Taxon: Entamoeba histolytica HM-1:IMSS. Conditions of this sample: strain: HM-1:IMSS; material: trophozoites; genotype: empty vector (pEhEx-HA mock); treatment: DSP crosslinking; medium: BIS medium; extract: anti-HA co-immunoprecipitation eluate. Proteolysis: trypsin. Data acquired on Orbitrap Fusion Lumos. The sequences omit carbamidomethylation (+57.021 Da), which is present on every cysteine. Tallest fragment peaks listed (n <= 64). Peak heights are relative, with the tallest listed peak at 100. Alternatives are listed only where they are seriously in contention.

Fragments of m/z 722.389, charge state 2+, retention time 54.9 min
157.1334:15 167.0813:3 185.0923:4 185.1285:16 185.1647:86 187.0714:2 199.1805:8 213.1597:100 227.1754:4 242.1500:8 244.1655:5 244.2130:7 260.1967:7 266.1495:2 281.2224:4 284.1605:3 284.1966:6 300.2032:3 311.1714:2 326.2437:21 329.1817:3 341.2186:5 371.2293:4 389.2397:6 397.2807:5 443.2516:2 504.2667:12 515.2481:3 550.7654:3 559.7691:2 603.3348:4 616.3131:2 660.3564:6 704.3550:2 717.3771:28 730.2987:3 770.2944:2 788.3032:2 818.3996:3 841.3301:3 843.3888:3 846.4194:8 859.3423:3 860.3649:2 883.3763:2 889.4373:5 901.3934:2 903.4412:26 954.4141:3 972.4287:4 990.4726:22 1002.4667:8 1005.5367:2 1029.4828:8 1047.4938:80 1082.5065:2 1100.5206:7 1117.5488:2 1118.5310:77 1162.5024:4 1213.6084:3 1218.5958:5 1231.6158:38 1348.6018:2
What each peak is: 260.1967 (y2 +LK) | 389.2397 (y3 +E) | 504.2667 (y4 +D) | 603.3348 (y5 +V) | 660.3564 (y6 +G) | 717.3771 (y7 +G) | 846.4194 (y8 +E) | 903.4412 (y9 +G) | 990.4726 (y10 +S) | 1047.4938 (y11 +G) | 1118.5310 (y12 +A) | 559.7691 (y12(2+)) | 1231.6158 (y13 +I) | 616.3131 (y13(2+)) | 213.1597 (b2 +LV) | 326.2437 (b3 +I) | 397.2807 (b4 +A) | 371.2293 (y3-18) | 1029.4828 (y11-18) | 515.2481 (y11-18(2+)) | 1100.5206 (y12-18) | 550.7654 (y12-18(2+)) | 1213.6084 (y13-18) | 185.1647 (a2) | 157.1334 (internal IA-28) | 185.1285 (internal IA) | 187.0714 (internal GE) | 242.1500 (internal IAG) | 284.1966 (internal VIA) | 329.1817 (internal IAGS) | 341.2186 (internal VIAG)
Plausible peptides:
1. LVIAGSGEGGVDELK (confident, 99%)
Formula: C62H106N16O23; Cleavages seen: 12 of 14; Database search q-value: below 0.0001; Protein: Actin-binding protein, cofilin/tropomyosin family (EHI_186840, C4LVQ1); Taxon: Entamoeba histolytica; Residues whose order the peaks leave open: L1-V2, L14-K15